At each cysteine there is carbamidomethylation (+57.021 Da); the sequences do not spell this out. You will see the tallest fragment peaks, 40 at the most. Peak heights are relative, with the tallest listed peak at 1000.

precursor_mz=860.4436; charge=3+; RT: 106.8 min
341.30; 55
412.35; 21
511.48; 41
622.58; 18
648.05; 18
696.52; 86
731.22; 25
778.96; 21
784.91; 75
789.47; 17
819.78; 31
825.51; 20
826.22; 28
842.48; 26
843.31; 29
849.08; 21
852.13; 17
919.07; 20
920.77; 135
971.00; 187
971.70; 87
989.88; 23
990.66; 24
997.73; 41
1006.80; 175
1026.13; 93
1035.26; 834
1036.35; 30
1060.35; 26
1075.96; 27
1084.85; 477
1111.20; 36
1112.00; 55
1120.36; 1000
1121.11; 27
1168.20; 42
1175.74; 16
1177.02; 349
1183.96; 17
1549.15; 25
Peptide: NLIAVGATPLAMTDCLNYGSPEK[Label:13C(6)15N(2)]K[Label:13C(6)15N(2)] (prob. 0.90)
Intensity explained: 81%
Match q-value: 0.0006
Organism: Staphylococcus aureus
Identified fragments:
  920.77 y16^2+
  971.00 y17^2+
  1006.80 y18^2+
  1035.26 y19^2+
  1084.85 y20^2+
  1120.36 y21^2+
  1177.02 y22^2+
  784.91 y22^3+
  341.30 b3
  412.35 b4
  997.73 y18-H2O^2+
  1026.13 y19-H2O^2+
  1111.20 y21-H2O^2+

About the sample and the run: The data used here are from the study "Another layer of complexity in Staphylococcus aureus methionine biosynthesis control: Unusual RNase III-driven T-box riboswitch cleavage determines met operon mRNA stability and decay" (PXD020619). Origin (species): Staphylococcus aureus subsp. aureus str. Newman. Protein digestion was performed with trypsin. Tandem mass spectra were obtained by CID. Fragment m/z values are accurate only to about 0.5.